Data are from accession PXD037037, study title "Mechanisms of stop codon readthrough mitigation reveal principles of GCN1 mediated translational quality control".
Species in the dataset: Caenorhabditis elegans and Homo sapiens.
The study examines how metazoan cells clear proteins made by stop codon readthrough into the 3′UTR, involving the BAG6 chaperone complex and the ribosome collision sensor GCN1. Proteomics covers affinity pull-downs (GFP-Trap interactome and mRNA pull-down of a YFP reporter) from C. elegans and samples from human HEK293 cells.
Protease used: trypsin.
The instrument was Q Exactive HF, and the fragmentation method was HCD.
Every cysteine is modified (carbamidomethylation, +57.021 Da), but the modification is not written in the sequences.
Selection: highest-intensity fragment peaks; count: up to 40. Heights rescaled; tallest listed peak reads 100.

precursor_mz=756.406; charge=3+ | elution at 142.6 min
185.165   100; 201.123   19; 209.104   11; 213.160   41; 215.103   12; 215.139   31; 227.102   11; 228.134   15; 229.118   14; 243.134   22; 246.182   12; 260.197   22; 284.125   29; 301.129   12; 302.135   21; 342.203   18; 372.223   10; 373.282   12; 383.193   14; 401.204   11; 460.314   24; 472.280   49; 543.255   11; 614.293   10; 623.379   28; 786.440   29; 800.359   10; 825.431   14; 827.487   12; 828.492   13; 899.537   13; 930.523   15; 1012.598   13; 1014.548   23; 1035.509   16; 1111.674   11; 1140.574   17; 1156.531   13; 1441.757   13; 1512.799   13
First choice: IVELYHAGEAGLDLYYSLLK
Assignment confidence: 0.99
Explained intensity: 60%; Bond coverage: 12 of 19; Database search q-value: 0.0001; Protein match: DUF19 domain-containing protein (CELE_F55B11.2, O17891); Position in protein: 182-201; Organism: Caenorhabditis elegans; Order not fixed by the main ion series: I1-V2, L4-Y5, G8-G11, D13-L14, L19-K20
Fragment annotation:
185.165   100 a(2); 201.123   19 SL internal; 209.104   11 HA internal; 213.160   41 b(2); 215.103   12 ?; 215.139   31 EL-CO internal; 227.102   11 ?; 228.134   15 ?; 229.118   14 VE internal; 243.134   22 EL internal; 246.182   12 ?; 260.197   22 y(2); 284.125   29 ?; 301.129   12 YH internal; 302.135   21 ?; 342.203   18 b(3); 372.223   10 ?; 373.282   12 y(3); 383.193   14 ?; 401.204   11 ?; 460.314   24 y(4); 472.280   49 ?; 543.255   11 ELYH internal; 614.293   10 ?; 623.379   28 y(5); 786.440   29 y(6); 800.359   10 ?; 825.431   14 y(15)²⁺; 827.487   12 ?; 828.492   13 ?; 899.537   13 ?; 930.523   15 ?; 1012.598   13 ?; 1014.548   23 y(8); 1035.509   16 ?; 1111.674   11 ?; 1140.574   17 b(11); 1156.531   13 ?; 1441.757   13 y(13); 1512.799   13 y(14)
Probably mixed in: VDSVVAILEIPEVK/2 at m/z 755.94, with b(2) 215.103, y(2) 246.182, b(3) 302.135, b(4) 401.204, y(4) 472.280, y(7) 827.487